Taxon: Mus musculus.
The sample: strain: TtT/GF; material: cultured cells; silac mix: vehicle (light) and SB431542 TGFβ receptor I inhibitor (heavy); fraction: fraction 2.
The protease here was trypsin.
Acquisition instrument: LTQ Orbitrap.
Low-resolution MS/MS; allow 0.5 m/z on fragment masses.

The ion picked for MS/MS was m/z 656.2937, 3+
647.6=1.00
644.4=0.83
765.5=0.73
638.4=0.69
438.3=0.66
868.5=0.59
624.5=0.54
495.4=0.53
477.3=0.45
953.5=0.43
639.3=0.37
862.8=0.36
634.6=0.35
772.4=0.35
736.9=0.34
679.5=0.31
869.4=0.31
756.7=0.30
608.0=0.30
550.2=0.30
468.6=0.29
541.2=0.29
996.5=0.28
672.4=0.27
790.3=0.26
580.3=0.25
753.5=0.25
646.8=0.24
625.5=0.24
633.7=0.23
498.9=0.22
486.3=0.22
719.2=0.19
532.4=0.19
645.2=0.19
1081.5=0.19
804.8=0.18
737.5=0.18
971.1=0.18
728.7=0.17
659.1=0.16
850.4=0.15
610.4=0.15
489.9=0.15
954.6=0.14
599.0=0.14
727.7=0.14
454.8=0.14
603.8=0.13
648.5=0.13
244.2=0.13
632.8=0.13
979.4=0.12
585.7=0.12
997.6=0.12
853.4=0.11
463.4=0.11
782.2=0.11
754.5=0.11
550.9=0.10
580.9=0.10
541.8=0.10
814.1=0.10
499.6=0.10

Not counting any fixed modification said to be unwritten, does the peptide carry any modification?
Nope.

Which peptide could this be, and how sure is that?
  EDIHDPTYQDEEGPPPK | 0.99

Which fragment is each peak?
[(765.5, "b13++"), (438.3, "y4"), (868.5, "y8"), (624.5, "y6"), (495.4, "y5"), (862.8, "b15++"), (736.9, "b12++ or y13++"), (679.5, "y12++"), (869.4, "y8 isotope"), (608.0, "b10++"), (996.5, "y9"), (672.4, "b11++"), (580.3, "y10++"), (753.5, "y7"), (625.5, "y6 isotope"), (498.9, "y9++"), (486.3, "b8++"), (610.4, "b5"), (599.0, "b10-H2O++"), (244.2, "y2"), (997.6, "y9 isotope"), (754.5, "y7 isotope"), (814.1, "b14++")]

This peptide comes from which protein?
Acyl-CoA desaturase 1 (Scd1, P13516), residues 48 to 64.